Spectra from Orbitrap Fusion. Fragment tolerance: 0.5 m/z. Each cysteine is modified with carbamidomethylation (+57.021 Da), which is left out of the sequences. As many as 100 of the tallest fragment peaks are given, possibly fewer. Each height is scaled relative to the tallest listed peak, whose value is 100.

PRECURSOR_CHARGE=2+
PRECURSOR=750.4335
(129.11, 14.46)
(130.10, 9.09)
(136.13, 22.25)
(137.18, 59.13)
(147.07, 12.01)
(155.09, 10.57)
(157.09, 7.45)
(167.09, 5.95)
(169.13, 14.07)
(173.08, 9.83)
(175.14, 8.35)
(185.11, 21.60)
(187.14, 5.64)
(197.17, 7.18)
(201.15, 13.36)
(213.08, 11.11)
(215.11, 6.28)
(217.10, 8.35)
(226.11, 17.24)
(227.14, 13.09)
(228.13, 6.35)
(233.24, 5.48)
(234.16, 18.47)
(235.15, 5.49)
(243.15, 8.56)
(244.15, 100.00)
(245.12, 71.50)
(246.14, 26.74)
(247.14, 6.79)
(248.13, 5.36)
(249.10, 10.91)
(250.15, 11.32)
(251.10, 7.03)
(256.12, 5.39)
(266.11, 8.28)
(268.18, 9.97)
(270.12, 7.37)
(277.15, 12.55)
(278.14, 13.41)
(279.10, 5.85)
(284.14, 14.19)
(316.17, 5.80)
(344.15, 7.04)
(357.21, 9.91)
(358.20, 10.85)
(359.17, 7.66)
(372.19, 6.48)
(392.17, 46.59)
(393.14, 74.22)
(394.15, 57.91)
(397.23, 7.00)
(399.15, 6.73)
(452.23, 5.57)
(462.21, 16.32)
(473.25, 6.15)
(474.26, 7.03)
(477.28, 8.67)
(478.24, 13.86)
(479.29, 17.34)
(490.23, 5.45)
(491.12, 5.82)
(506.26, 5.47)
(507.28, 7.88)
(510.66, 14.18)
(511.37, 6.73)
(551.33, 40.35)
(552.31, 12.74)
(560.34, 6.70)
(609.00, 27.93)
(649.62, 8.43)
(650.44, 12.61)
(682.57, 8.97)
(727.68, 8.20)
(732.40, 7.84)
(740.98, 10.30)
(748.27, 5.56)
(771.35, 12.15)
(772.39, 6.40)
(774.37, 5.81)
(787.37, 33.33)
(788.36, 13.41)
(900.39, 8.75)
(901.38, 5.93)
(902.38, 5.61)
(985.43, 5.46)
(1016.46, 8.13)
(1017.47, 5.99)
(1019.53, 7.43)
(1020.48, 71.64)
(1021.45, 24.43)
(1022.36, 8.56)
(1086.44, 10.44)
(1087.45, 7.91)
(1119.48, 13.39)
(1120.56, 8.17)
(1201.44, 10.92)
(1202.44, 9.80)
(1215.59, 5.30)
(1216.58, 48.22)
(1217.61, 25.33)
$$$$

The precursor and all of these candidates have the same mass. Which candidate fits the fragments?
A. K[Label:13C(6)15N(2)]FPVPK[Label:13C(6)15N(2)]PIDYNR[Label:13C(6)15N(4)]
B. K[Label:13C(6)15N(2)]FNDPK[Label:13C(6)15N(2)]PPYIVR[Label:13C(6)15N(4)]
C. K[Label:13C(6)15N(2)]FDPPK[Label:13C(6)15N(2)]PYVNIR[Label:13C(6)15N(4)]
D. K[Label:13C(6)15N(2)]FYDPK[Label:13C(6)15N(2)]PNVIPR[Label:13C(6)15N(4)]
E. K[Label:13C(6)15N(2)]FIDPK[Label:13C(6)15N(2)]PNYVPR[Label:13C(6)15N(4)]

A, peptide K[Label:13C(6)15N(2)]FPVPK[Label:13C(6)15N(2)]PIDYNR[Label:13C(6)15N(4)].

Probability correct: 99%
Ion assignments:
- 185.11: y1
- 462.21: y3
- 787.37: y6
- 1020.48: y8
- 1119.48: y9
- 1216.58: y10
- 609.00: y10^2+
- 682.57: y11^2+
- 284.14: b2
- 167.09: y1-H2O
- 551.33: y9-H2O^2+
- 266.11: b2-H2O
- 256.12: a2
- 452.23: a4
- 136.13: imm Y
- 788.36: y6 13C
- 1021.45: y8 13C
- 1120.56: y9 13C
- 1217.61: y10 13C